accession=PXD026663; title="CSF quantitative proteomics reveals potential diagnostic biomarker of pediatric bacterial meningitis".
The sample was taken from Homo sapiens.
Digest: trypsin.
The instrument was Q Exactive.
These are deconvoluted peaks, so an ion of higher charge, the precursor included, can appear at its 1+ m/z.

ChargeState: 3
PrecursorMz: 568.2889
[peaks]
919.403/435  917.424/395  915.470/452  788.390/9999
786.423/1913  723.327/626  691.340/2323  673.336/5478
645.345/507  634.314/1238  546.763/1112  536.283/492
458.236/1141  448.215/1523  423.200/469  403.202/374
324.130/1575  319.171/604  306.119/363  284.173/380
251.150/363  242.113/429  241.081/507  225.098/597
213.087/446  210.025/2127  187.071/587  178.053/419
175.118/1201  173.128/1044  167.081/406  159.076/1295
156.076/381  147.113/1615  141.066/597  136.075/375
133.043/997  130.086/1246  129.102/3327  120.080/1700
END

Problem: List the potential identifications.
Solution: GEHVLHLEPGSVESGR, probability 99%

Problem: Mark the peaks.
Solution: a2 at 159.076, y1 at 175.118, b2 at 187.071, internal PGS at 242.113, internal LH at 251.150, b3-H2O at 306.119, y3 at 319.171, b3 at 324.130, b4 at 423.200, y4 at 448.215, b8++ at 458.236, b5 at 536.283, y6 at 634.314, a6 at 645.345, b6 at 673.336, y7 at 691.340, b7 at 786.423, y8 at 788.390, b8 at 915.470, y9 at 917.424

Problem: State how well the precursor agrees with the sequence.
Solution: Calculated m/z: 568.2884; error: +0.8 ppm.

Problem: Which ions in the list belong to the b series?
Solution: b2, b3, b4, b5, b6, b7 and b8.

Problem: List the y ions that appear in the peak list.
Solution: y1, y3, y4, y6, y7, y8 and y9.

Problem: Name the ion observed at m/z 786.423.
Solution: The ion b7 gives the peak at m/z 786.423; it corresponds to the first 7 residues (GEHVLHL), charge 1+.